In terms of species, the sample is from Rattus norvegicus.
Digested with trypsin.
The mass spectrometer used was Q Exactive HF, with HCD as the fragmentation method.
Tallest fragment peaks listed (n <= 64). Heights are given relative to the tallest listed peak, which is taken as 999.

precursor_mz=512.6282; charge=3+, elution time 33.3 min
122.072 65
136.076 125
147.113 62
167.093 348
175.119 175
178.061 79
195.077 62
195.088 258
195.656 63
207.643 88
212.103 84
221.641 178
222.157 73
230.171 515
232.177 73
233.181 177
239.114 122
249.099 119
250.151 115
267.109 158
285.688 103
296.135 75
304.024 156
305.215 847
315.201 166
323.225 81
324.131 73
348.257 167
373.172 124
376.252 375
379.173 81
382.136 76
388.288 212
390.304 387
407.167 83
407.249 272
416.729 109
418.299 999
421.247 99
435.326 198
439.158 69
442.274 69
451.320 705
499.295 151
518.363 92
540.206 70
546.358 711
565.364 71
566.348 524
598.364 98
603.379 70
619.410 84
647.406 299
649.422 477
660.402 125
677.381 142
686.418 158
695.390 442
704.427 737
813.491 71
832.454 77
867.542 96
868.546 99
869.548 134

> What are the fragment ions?
  451.320 y1 +K[TMTpro]
  566.348 y2 +D
  695.390 y3 +E
  832.454 y4 +H
  416.729 y4 2+
  418.299 b1 +[TMTpro]-L
  546.358 b2 +Q
  647.406 b3 +T
  704.427 b4 +G
  421.247 b5 2+ +H
  677.381 y3-H2O
  686.418 b4-H2O
  390.304 a1
  518.363 a2
  619.410 a3
  167.093 internal GH-CO
  195.088 internal GH
  239.114 internal HE-CO
  249.099 internal HE-H2O
  267.109 internal HE
  296.135 internal TGH
  324.131 internal GHE
  382.136 internal HED
  439.158 internal GHED
  305.215 whole tag

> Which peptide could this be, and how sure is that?
  [TMTpro]-LQTGHEDK[TMTpro] (confidence 99%)